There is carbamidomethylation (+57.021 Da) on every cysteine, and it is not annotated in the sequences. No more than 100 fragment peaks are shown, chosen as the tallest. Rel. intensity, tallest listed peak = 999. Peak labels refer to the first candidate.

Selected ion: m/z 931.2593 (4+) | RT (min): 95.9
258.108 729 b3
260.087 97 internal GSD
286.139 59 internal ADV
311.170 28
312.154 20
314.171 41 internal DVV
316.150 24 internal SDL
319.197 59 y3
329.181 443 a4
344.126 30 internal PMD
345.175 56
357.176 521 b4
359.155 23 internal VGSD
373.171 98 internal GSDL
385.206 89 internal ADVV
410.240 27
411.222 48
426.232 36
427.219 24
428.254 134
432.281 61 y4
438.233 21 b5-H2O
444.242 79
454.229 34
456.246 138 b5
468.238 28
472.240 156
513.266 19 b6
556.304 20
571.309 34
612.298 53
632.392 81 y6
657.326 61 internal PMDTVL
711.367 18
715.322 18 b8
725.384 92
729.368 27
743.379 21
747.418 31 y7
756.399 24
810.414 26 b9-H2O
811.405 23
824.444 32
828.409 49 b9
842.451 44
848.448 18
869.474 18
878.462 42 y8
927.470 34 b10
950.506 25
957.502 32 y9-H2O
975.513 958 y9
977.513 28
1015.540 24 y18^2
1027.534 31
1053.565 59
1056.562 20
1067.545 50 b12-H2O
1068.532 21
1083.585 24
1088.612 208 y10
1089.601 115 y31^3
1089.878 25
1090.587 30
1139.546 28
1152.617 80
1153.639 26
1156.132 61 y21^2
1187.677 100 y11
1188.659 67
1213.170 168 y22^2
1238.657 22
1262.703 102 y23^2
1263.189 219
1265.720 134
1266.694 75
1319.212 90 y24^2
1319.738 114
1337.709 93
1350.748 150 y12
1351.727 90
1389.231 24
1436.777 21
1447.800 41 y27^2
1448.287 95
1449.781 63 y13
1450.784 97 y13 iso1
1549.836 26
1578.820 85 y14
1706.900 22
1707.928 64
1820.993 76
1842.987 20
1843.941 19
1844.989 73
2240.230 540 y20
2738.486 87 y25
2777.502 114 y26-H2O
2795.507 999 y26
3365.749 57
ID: AADVVGSDLVGTLVNAPLSVHKEVYVLPMDTVLATK - secure
PTMs: none | Intensity explained: 71% | Bonds covered: 25 of 35 | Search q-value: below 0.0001 | Precursor neutral mass: 3721.008 Da

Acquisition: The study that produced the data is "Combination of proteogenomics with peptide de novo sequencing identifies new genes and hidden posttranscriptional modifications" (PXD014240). In terms of species, the sample is from Sordaria macrospora. Sample conditions: strain: R19027 (wild type); genotype: wild type; genome: PRJNA391581; material: mycelium; time: 7 days; medium: BMM liquid medium; method: trypsin digestion, pH 8. The sample was digested using trypsin.